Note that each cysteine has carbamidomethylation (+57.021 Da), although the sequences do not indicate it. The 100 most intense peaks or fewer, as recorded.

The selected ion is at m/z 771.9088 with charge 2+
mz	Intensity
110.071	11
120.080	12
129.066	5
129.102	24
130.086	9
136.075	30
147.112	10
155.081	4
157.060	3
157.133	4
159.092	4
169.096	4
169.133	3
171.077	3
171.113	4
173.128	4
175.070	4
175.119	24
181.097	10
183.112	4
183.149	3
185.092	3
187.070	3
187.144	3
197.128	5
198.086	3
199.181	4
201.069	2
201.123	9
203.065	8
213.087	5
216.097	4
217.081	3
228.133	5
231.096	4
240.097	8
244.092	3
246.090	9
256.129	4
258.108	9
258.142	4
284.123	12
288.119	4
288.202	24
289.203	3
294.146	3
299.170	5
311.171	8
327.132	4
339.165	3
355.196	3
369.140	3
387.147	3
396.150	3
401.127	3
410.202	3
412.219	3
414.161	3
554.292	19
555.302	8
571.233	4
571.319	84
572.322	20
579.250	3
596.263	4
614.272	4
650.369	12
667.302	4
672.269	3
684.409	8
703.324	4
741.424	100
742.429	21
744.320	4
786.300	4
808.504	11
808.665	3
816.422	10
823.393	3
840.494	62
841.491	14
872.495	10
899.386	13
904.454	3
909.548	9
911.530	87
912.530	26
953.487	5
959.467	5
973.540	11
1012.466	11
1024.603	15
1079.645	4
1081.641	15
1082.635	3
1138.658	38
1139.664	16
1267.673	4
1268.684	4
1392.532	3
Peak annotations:
ion	m/z
y1 +R	175.119
y2 +I	288.202
y5 +PGE	571.319
y6 +I	684.409
y7 +G	741.424
y8 +V	840.494
y9 +A	911.530
y10 +L	1024.603
y11 +G	1081.641
y12 +G	1138.658
b2 +SS	175.070
b8	703.324
y5-NH3	554.292
b2-H2O	157.060
b3-H2O	258.108
b4-H2O	387.147
b7-H2O	614.272
int(PG)	155.081
int(GL)	171.113
int(EG)	187.070
int(TE-H2O)	213.087
int(GGL)	228.133
int(TE)	231.096
int(EGG)	244.092
int(PGE)	284.123
int(TEG)	288.119
int(GGLA)	299.170
y2 isotope	289.203
y5 isotope	572.322
y7 isotope	742.429
y8 isotope	841.491
y9 isotope	912.530
y12 isotope	1139.664
Rank 1: SSTEGGLAVGIPGEIR (confident, 99%)
PTMs: none
Monoisotopic mass: 1541.8049 Da
Bond coverage: 11 of 15
Order not fixed by the main ion series: T3-E4, P12-E14

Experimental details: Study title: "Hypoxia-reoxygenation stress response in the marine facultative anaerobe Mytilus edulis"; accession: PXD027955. The sample is from Mytilus edulis. Recorded for this sample: material: digestive gland mitochondria; extract: phosphoprotein enrichment; treatment: hypoxia-reoxygenation (10 min anoxia, 15 min reoxygenation). The proteins were cleaved with trypsin. Instrument | Q Exactive.